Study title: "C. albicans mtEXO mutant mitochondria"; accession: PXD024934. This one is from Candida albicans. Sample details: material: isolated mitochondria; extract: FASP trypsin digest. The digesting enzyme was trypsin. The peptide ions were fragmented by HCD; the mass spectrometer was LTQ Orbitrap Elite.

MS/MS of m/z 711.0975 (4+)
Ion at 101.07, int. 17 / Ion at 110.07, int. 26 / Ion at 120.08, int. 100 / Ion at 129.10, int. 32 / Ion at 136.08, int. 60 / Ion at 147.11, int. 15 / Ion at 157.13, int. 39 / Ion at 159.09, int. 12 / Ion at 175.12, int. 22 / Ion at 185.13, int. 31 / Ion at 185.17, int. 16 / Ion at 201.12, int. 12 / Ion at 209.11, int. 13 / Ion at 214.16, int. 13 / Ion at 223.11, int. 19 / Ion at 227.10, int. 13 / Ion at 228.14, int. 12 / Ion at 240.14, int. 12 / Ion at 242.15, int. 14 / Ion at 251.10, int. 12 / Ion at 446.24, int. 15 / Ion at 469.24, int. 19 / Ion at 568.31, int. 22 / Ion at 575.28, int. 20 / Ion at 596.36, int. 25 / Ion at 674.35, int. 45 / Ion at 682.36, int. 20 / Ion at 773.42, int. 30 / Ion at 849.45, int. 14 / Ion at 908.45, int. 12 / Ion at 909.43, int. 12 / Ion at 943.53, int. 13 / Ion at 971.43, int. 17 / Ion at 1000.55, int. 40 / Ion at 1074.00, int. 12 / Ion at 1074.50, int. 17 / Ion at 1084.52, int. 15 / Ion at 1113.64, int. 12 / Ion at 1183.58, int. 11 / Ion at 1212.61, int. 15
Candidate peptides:
1) LAFSYLSEISHEFFNSHGNEALSNK (prob. 60%)
Observed mass: 2840.361 Da
Assignments: 110.07 imm(H), 120.08 imm(F), 129.10 y1-H2O, 136.08 imm(Y), 147.11 y1, 157.13 a2, 185.13 b2, 1074.00 y19++, 1074.50 y19++ 13C